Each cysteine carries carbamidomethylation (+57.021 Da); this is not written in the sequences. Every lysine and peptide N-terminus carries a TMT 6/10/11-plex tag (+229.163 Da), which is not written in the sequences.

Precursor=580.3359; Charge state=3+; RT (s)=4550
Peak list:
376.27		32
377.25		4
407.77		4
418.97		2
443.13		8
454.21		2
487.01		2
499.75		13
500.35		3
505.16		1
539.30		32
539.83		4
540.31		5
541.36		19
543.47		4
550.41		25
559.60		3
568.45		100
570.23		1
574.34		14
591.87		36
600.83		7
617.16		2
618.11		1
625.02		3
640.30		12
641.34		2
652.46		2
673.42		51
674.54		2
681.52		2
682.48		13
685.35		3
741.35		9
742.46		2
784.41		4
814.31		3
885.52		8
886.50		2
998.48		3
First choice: GPMGLEALTTYK
Posterior probability: 99%
Molecular formula: C73[13C]8H133N15[15N]2O22S
Theoretical neutral mass: 1737.9741 Da
Mass error: +6.8 ppm
Matched intensity: 68%
Bond coverage: 7 of 11
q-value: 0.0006
Protein match: Gamma-glutamyl phosphate reductase (proA, Q8X7N4)
Observed mass: 1737.986 Da
Order not fixed by the main ion series: G1-L5
Fragment annotation: 376.27 y1, 539.30 y2, 640.30 y3, 741.35 y4, 685.35 b5, 814.31 b6, 407.77 b6++, 885.52 b7, 443.13 b7++, 998.48 b8, 499.75 b8++, 550.41 b9++, 600.83 b10++, 682.48 b11++, 541.36 b9-H2O++, 591.87 b10-H2O++, 673.42 b11-H2O++, 574.34 parent-H2O+++, 377.25 y1 iso1, 641.34 y3 iso1, 742.46 y4 iso1, 886.50 b7 iso1

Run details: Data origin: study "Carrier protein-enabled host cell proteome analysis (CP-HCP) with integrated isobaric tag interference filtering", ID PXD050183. Source species: Escherichia coli. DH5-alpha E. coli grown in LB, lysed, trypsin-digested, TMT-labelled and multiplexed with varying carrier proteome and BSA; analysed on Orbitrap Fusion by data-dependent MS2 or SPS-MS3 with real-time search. The protease here was trypsin. Instrument: Orbitrap Fusion (fragmentation by CID). Expect fragment mass errors of up to 0.5 m/z.